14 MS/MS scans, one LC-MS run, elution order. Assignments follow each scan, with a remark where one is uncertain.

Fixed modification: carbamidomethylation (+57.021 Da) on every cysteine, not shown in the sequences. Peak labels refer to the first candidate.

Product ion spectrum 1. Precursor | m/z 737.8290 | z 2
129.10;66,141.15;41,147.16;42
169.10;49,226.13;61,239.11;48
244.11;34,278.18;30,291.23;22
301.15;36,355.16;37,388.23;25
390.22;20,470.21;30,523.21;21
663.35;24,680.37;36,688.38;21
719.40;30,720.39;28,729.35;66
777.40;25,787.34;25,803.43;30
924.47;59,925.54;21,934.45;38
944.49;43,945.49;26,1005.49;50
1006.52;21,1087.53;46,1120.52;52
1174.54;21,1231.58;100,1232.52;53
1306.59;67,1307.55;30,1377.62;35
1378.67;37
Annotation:
147.16	y_1 +K
688.38	y_6
803.43	y_7 +D
934.45	y_8 +M
1005.49	y_9 +A
1120.52	y_10 +D
1306.59	y_12 +GE
1377.62	y_13 +A
169.10	b_2 +PA
226.13	b_3 +G
355.16	b_4 +E
470.21	b_5 +D
787.34	b_8 +AMD
129.10	y_1-H2O
523.21	b_6-H2O
141.15	a_2
1006.52	y_9 isotope
1307.55	y_12 isotope
1378.67	y_13 isotope
Interpretation: PAGEDAMDQDNALK
Reliability: near certain
Alternative assignments: none
Bonds covered: 9 of 13
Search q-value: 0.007
Neutral mass: 1473.643 Da
Cleavage: one end was not made by the enzyme
Order not shown by the fragments: Q9-L13

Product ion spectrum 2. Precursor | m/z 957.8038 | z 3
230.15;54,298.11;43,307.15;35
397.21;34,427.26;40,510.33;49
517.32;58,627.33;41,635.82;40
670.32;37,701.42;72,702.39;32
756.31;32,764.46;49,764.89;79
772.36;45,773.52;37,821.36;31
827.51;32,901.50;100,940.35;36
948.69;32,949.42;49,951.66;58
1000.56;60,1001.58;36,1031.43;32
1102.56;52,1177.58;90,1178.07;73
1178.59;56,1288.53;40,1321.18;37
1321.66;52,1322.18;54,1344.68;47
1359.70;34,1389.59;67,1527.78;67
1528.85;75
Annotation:
701.42	y_6
772.36	y_7 +A
901.50	y_8 +E
1000.56	y_9 +V
1359.70	y_12 +EET
1527.78	y_14 +PA
764.46	y_14²⁺
510.33	y_14³⁺
1177.58	y_22²⁺
1321.18	y_25²⁺ +SEA
230.15	b_2 +TK
517.32	b_5 +SEA
756.31	b_15²⁺
821.36	b_16²⁺ +E
951.66	precursor-H2O³⁺
702.39	y_6 isotope
1001.58	y_9 isotope
1528.85	y_14 isotope
Interpretation: TKSEAPAEETVEAPAEETVEAPAEEKK selected as M+1
Reliability: very likely
Alternative assignments: none
Bonds covered: 9 of 26
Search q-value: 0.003
Neutral mass: 2870.390 Da (M+1 peak)
Order not shown by the fragments: T1-K2, S3-A5, P6-A13, P14-A15, E17-T18, P22-K27

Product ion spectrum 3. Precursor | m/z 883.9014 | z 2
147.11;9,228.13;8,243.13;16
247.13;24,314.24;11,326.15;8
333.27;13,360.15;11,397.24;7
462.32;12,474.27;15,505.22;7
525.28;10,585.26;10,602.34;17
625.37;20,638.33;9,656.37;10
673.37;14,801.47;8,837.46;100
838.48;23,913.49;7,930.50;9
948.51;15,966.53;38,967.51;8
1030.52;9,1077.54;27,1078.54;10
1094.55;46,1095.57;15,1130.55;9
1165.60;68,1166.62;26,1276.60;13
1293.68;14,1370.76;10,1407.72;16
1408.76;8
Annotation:
147.11	y_1 +K
333.27	y_3 +SV
462.32	y_4 +E
625.37	y_5 +Y
837.46	y_7 +PD
966.53	y_8 +E
1094.55	y_9 +Q
1165.60	y_10 +A
1293.68	y_11 +Q
1407.72	y_12 +N
247.13	b_2 +MD
360.15	b_3 +I
474.27	b_4 +N
602.34	b_5 +Q
673.37	b_6 +A
801.47	b_7 +Q
930.50	b_8 +E
228.13	y_2-H2O
948.51	y_8-H2O
1077.54	y_9-NH3
1276.60	y_11-NH3
638.33	y_11-H2O²⁺
585.26	b_5-NH3
656.37	b_6-NH3
913.49	b_8-NH3
838.48	y_7 isotope
967.51	y_8 isotope
1078.54	y_9-NH3 isotope
1095.57	y_9 isotope
1166.62	y_10 isotope
1408.76	y_12 isotope
Interpretation: MDINQAQEPDYESVK
Reliability: near certain
Alternative assignments: none
Bonds covered: 11 of 14
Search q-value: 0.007
Neutral mass: 1765.788 Da
Cleavage: one end was not made by the enzyme
Order not shown by the fragments: M1-D2, P9-D10, S13-V14

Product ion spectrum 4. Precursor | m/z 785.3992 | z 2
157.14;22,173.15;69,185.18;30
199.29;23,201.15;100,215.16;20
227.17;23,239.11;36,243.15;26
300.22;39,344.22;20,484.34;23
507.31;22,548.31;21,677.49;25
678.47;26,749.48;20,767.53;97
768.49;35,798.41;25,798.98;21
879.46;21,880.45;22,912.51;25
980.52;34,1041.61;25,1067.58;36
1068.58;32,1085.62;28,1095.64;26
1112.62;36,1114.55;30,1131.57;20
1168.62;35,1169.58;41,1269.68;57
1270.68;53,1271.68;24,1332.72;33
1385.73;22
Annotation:
507.31	y_4
677.49	y_6 +GI
879.46	y_8 +SD
980.52	y_9 +T
1067.58	y_10 +S
1168.62	y_11 +T
1269.68	y_12 +T
201.15	b_2 +SL
300.22	b_3 +V
484.34	b_5-H2O
173.15	a_2
749.48	a_8
1270.68	y_12 isotope
Interpretation: SLVTTSTSDGICTVK selected as M+1
Reliability: near certain
Alternative assignments: none
Bonds covered: 8 of 14
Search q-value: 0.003
Neutral mass: 1568.784 Da (M+1 peak)
Order not shown by the fragments: S1-L2, S8-D9, G10-I11, C12-K15

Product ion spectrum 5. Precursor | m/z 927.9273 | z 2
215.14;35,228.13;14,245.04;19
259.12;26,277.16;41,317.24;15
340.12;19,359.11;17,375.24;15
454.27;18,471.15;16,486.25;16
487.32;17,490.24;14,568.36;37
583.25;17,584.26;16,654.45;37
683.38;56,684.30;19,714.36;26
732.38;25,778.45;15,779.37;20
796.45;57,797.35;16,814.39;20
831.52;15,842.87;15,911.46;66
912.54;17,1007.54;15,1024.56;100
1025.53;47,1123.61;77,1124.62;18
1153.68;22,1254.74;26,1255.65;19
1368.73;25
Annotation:
454.27	y_4
568.36	y_5 +N
683.38	y_6 +N[Deamidated]
796.45	y_7 +L
911.46	y_8 +D
1024.56	y_9 +L
1123.61	y_10 +V
1254.74	y_11 +M
1368.73	y_12 +N
487.32	b_4
732.38	b_6 +NM
831.52	b_7 +V
778.45	y_7-H2O
779.37	y_7-NH3
1007.54	y_9-NH3
340.12	b_3-H2O
583.25	b_5-H2O
714.36	b_6-H2O
814.39	b_7-NH3
215.14	a_2
684.30	y_6 isotope
797.35	y_7 isotope
912.54	y_8 isotope
1025.53	y_9 isotope
1124.62	y_10 isotope
1255.65	y_11 isotope
Interpretation: EIDENMVLDLN[Deamidated]NGSYK
Reliability: likely
Alternative assignments: EIDENMVLDLNN[Deamidated]GSYK - long shot
The site of the modification is ambiguous.
Neutral mass: 1853.840 Da

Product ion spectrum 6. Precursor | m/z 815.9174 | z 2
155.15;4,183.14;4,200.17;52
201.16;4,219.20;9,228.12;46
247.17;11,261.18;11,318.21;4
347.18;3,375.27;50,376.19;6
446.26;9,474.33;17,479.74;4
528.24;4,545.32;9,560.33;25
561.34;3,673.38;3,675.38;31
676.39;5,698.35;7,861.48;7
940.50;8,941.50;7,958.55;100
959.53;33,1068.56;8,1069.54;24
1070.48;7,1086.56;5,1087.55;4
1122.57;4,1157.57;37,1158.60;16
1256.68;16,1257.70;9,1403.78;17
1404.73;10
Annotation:
261.18	y_2 +NK
560.33	y_5 +GLE
675.38	y_6 +N[Deamidated]
861.48	y_7 +W
958.55	y_8 +P
479.74	y_8²⁺
1086.56	y_9 +Q
1157.57	y_10 +A
1256.68	y_11 +V
1403.78	y_12 +F
228.12	b_2 +NI
375.27	b_3 +F
474.33	b_4 +V
545.32	b_5 +A
673.38	b_6 +Q
940.50	y_8-H2O
1068.56	y_9-H2O
1069.54	y_9-NH3
528.24	b_5-NH3
200.17	a_2
347.18	a_3
446.26	a_4
376.19	b_3 isotope
561.34	y_5 isotope
676.39	y_6 isotope
959.53	y_8 isotope
1070.48	y_9-NH3 isotope
1087.55	y_9 isotope
1158.60	y_10 isotope
1257.70	y_11 isotope
1404.73	y_12 isotope
Interpretation: NIFVAQPWN[Deamidated]GLENK
Reliability: very likely
Alternative assignments: none
Bonds covered: 9 of 13
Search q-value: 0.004
Neutral mass: 1629.820 Da
Order not shown by the fragments: N1-I2, G10-E12, N13-K14

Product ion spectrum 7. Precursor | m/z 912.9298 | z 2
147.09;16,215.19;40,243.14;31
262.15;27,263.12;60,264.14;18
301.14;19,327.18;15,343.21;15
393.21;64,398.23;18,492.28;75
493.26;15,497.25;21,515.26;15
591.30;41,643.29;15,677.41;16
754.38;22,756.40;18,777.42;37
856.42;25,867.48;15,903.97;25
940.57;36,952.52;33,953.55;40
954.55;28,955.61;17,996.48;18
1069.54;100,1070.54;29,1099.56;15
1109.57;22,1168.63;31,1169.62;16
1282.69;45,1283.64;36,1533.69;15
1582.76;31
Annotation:
147.09	y_1 +K
262.15	y_2 +D
393.21	y_3 +M
492.28	y_4 +V
591.30	y_5 +V
777.42	y_6 +W
940.57	y_7 +Y
1069.54	y_8 +E
1168.63	y_9 +V
1282.69	y_10 +N
1582.76	y_13 +N[Deamidated]GQ
856.42	y_14²⁺ +E
243.14	b_2 +LE
756.40	b_7
398.23	b_4-NH3
867.48	b_8-H2O
215.19	a_2
515.26	a_5
903.97	precursor-H2O²⁺
493.26	y_4 isotope
1070.54	y_8 isotope
1169.62	y_9 isotope
1283.64	y_10 isotope
Interpretation: LEN[Deamidated]GQNVEYWVVMDK
Reliability: very likely
Alternative assignments: none
Bonds covered: 12 of 14
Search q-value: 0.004
Neutral mass: 1823.845 Da
Order not shown by the fragments: N3-Q5

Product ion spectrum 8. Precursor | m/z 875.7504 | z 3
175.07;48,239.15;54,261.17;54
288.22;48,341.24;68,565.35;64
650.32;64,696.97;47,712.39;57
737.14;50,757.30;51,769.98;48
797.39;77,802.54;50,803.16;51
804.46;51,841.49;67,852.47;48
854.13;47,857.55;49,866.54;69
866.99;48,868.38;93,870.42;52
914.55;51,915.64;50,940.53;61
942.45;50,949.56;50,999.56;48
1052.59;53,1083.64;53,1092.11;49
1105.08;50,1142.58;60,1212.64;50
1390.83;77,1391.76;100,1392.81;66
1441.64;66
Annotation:
175.07	y_1 +R
288.22	y_2 +I
650.32	y_5 +SCD
797.39	y_6 +M[Oxidation]
868.38	y_7 +A
1441.64	y_13
852.47	b_9
999.56	b_10 +F
914.55	b_19²⁺
1052.59	b_11-H2O
Interpretation: QPTIAAVNGFALGGGCELAM[Oxidation]SCDIR selected as M+1
Reliability: very likely
Alternative assignments: none
Bonds covered: 8 of 24
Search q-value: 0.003
Neutral mass: 2624.229 Da (M+1 peak)
Order not shown by the fragments: Q1-G9, A11-L12, G13-L18, S21-D23

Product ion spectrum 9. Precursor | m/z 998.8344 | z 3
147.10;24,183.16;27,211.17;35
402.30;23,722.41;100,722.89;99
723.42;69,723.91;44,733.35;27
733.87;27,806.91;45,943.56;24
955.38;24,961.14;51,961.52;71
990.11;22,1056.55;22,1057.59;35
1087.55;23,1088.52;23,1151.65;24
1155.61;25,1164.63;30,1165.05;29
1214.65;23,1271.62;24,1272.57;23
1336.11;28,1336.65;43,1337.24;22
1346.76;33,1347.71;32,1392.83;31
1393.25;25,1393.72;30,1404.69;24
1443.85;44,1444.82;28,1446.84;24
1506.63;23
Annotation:
147.10	y_1 +K
402.30	y_4 +AAL
1346.76	y_14
1443.85	y_15 +P
722.41	y_15²⁺
1056.55	y_21²⁺
1164.63	y_23²⁺ +ES
1271.62	y_25²⁺ +DV
1336.11	y_26²⁺ +E
1392.83	y_27²⁺ +I
211.17	b_2 +IP
1404.69	b_13
1155.61	y_23-H2O²⁺
183.16	a_2
1347.71	y_14 isotope
1444.82	y_15 isotope
Interpretation: IPIEDVESTAVLDFPPTSSEGTADVAALK and a sodium ion in place of a proton (+21.982 Da), position not fixed by the fragments
Reliability: toss-up
Alternative assignments: none
Neutral mass: 2993.481 Da

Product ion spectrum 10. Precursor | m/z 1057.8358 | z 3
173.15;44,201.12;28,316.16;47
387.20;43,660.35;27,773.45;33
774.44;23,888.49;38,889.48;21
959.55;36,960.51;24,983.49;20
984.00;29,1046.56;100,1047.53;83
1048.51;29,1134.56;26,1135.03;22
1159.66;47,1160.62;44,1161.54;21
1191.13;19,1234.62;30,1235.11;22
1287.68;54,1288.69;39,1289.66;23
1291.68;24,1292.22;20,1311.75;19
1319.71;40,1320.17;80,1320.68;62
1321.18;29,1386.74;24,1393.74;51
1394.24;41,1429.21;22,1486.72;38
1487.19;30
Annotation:
660.35	y_6
773.45	y_7 +L
888.49	y_8 +D
959.55	y_9 +A
1046.56	y_10 +S
1159.66	y_11 +I
1287.68	y_12 +Q
1386.74	y_13 +V
1319.71	y_25²⁺
201.12	b_2 +TV
316.16	b_3 +D
387.20	b_4 +A
1292.22	b_25²⁺
173.15	a_2
889.48	y_8 isotope
960.51	y_9 isotope
1047.53	y_10 isotope
1160.62	y_11 isotope
1288.69	y_12 isotope
Interpretation: TVDAFGNSLDSVSVDQQVQISADLANGQDR with a sodium ion in place of a proton (+21.982 Da) (unlocalised)
Reliability: toss-up
Alternative assignments: none
Neutral mass: 3170.486 Da

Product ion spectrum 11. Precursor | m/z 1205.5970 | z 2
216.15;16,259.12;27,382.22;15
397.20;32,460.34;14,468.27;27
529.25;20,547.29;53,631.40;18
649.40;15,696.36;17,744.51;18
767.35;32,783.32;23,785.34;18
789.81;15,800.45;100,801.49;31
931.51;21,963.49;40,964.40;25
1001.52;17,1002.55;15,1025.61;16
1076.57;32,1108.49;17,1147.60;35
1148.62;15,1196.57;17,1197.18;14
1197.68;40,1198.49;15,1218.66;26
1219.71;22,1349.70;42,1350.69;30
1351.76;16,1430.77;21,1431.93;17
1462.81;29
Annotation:
460.34	y_4
800.45	y_7 +PNE
963.49	y_8 +Y
1076.57	y_9 +L
1147.60	y_10 +A
1218.66	y_11 +A
1349.70	y_12 +M
1462.81	y_13 +I
216.15	b_2 +QS
783.32	y_7-NH3
397.20	b_4-NH3
468.27	b_5-NH3
696.36	b_7-NH3
767.35	b_8-NH3
801.49	y_7 isotope
964.40	y_8 isotope
1148.62	y_10 isotope
1219.71	y_11 isotope
1350.69	y_12 isotope
Interpretation: QSTPALDAYIMAALYPNEQNAK selected as M+1
Reliability: very likely
Alternative assignments: none
Bonds covered: 9 of 21
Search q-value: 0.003
Neutral mass: 2409.179 Da (M+1 peak)
Order not shown by the fragments: Q1-S2, T3-Y9, P16-E18, Q19-K22

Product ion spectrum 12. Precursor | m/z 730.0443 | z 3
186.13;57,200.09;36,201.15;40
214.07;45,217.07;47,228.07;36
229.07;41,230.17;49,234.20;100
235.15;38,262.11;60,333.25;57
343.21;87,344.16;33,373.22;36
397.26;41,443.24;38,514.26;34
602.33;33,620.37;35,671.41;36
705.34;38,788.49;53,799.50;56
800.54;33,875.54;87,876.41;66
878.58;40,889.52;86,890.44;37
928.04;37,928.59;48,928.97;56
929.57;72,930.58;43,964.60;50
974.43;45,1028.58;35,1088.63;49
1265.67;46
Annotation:
373.22	y_3 +PEK
705.34	y_6 +GFK
889.52	y_8 +AL
928.04	y_16²⁺
262.11	b_2 +NF
333.25	b_3 +A
234.20	a_2
890.44	y_8 isotope
Interpretation: NFAYENALDFIALGFKPEK selected as M+1
Reliability: likely
Alternative assignments: none
Neutral mass: 2187.111 Da (M+1 peak)

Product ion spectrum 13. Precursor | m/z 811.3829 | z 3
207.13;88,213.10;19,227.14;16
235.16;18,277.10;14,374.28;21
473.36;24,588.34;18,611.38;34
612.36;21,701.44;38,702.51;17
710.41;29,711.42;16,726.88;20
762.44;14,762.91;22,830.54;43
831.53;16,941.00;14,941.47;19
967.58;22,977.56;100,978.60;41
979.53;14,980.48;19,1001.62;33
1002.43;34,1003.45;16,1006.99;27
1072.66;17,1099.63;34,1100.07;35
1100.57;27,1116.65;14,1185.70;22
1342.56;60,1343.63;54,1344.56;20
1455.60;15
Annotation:
374.28	y_3 +NIK
473.36	y_4 +V
588.34	y_5 +D
701.44	y_6 +L
830.54	y_7 +E
977.56	y_8 +F
726.88	y_13²⁺
762.44	y_14²⁺ +A
941.00	y_17²⁺ +DEI
1099.63	y_20²⁺ +GEM
235.16	b_2 +SF
980.48	b_9
1342.56	b_13
1455.60	b_14 +I
1072.66	y_9-H2O
207.13	a_2
702.51	y_6 isotope
831.53	y_7 isotope
978.60	y_8 isotope
1343.63	b_13 isotope
Interpretation: SFGEMDEIAPDAGIFELDVNIK with a sodium ion in place of a proton (+21.982 Da); the site is not settled
Reliability: very likely
Alternative assignments: none
Neutral mass: 2431.127 Da

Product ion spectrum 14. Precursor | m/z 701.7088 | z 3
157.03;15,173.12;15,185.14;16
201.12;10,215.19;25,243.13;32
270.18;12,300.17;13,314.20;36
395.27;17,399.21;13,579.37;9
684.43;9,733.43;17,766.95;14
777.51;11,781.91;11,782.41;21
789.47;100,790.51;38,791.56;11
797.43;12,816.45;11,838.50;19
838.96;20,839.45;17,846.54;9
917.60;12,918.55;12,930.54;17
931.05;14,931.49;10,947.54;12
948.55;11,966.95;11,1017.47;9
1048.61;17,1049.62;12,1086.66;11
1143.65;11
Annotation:
579.37	y_5
789.47	y_7 +PL
395.27	y_7²⁺
1086.66	y_10 +PSI
1143.65	y_11 +G
917.60	y_17²⁺
157.03	b_2 +VG
270.18	b_3 +L
684.43	b_7
797.43	b_8 +I
1017.47	b_10 +YG
790.51	y_7 isotope
Interpretation: VGLLDADIYGPSIPLMLGMK
Reliability: very likely
Alternative assignments: none
Bonds covered: 8 of 19
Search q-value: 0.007
Neutral mass: 2102.105 Da
Order not shown by the fragments: V1-G2, L4-D7, P11-I13, P14-L15, M16-K20

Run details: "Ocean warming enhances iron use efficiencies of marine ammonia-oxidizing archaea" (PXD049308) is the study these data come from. The sample was prepared from Nitrosopumilus maritimus SCM1. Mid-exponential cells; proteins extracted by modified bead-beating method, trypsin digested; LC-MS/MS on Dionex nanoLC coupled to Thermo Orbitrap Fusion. Recorded for this sample: strain: SCM1; material: whole cells; medium: trace metal clean medium with 1 mM ammonia. The proteins had been digested by trypsin. Tandem mass spectra were obtained on Orbitrap Fusion. Fragment masses are of low resolution, good to about 0.5 m/z.